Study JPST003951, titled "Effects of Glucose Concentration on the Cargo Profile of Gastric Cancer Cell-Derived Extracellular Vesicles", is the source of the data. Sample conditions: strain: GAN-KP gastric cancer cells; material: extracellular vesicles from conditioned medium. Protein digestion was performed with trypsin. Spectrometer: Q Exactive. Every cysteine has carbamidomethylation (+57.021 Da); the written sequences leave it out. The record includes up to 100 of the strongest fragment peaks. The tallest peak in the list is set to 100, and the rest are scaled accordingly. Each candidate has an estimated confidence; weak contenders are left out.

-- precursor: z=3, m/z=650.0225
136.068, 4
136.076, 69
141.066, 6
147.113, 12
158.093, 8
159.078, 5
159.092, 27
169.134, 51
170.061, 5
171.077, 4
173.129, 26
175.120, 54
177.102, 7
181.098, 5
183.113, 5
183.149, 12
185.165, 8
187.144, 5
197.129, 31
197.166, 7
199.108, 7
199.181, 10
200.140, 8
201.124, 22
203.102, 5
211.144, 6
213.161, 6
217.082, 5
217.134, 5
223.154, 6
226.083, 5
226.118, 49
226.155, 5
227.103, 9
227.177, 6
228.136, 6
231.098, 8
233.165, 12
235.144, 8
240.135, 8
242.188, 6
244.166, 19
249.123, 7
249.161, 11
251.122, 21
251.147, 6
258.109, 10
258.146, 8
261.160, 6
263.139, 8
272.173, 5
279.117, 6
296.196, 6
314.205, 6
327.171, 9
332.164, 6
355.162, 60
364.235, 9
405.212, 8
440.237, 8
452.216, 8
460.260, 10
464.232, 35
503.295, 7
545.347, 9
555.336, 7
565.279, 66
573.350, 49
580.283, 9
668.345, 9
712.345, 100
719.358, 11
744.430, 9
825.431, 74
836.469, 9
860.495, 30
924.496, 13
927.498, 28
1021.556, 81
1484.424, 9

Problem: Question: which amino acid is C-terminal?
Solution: Arginine (R).

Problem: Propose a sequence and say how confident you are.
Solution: KMSIIPQEPVLFTGTMR, probability 99%

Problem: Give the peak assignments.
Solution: {"158.093": "y_1-NH3", "175.120": "y_1", "332.164": "internal MSI", "355.162": "internal PQE", "452.216": "internal PQEP", "460.260": "b_4", "464.232": "y_4", "545.347": "a_5", "555.336": "b_5-H2O", "565.279": "y_5", "573.350": "b_5", "712.345": "y_6", "825.431": "y_7", "924.496": "y_8", "927.498": "b_8", "1021.556": "y_9"}

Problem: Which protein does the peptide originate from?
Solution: ATP-binding cassette sub-family C member 4 (Abcc4, E9Q236), residues 1116 to 1132.

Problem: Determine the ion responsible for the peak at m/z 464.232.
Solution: The ion at m/z 464.232 is y_4, corresponding to the last 4 residues (GTMR), charge 1+.

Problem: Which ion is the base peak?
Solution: Ion y_6 is the peak at m/z 712.345: the last 6 residues (FTGTMR), charge 1+.

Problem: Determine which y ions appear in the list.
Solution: y1, y4, y5, y6, y7, y8 and y9.